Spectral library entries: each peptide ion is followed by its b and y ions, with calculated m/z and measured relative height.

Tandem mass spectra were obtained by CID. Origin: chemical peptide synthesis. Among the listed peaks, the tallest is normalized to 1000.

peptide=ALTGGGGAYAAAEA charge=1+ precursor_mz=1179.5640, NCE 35
432.209 10 "y5"
585.299 50 "b8"
595.272 60 "y6"
748.362 130 "b9"
819.400 230 "b10"
837.374 40 "y10"
890.437 240 "b11"
894.395 180 "y11"
961.474 30 "b12"
995.443 90 "y12"
1090.516 1000 "b13"
1108.527 50 "y13"

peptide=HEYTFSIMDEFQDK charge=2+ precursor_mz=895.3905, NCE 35
262.140 20 "y2"
267.109 160 "b2"
390.198 40 "y3"
430.172 110 "b3"
505.226 20 "b8++"
513.234 110 "y8++"
531.220 80 "b4"
537.267 180 "y4"
666.309 440 "y5"
678.288 200 "b5"
762.340 10 "y12++"
764.824 40 "b12++"
765.320 130 "b6"
781.336 330 "y6"
822.338 20 "b13++"
826.861 20 "y13++"
878.404 440 "b7"
912.377 490 "y7"
1009.445 180 "b8"
1025.461 230 "y8"
1112.493 590 "y9"
1124.472 360 "b9"
1253.514 180 "b10"
1259.561 390 "y10"
1360.609 510 "y11"
1400.583 100 "b11"
1523.672 1000 "y12"
1528.641 80 "b12"
1643.668 120 "b13"
1652.715 160 "y13"

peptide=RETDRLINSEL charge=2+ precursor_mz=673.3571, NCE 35
286.151 64 "b2"
329.667 64 "b5++"
386.209 21 "b6++"
387.199 21 "b3"
442.751 85 "b7++"
499.773 149 "b8++"
502.226 1000 "b4"
543.289 149 "b9++"
595.307 43 "y10++"
607.810 532 "b10++"
658.327 85 "b5"
844.489 936 "y7"
959.516 21 "y8"
1060.563 106 "y9"
1189.606 85 "y10"